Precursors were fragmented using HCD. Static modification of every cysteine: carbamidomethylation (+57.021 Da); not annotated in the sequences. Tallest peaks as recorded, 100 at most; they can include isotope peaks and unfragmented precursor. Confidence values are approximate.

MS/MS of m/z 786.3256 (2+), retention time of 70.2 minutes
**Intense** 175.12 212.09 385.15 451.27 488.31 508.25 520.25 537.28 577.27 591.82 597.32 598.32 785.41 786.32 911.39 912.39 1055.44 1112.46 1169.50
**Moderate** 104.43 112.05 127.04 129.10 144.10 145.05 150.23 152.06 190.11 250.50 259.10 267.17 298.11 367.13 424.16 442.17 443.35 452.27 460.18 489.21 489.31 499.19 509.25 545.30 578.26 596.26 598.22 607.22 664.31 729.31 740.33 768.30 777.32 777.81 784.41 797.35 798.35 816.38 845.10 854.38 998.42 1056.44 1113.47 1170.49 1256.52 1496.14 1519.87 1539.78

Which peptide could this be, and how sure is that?
GGGSGSGGGSGGGYGGGSGSR
Match confidence: high
Other contenders: n/a

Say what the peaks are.
y1	175.12
b4	259.10
b5-H2O	298.11
b6-H2O	385.15
b7-H2O	442.17
b7	460.18
b8-H2O	499.19
y6	520.25
y7	577.27
y19++	729.31
y8	740.33
prec-H2O++	777.32
prec-H2O++ iso1	777.81
prec++	786.32
y9	797.35
y10	854.38
y11	911.39
y11 iso1	912.39
y12	998.42
y13	1055.44
y13 iso1	1056.44
y14	1112.46
y14 iso1	1113.47
y15	1169.50
y16	1256.52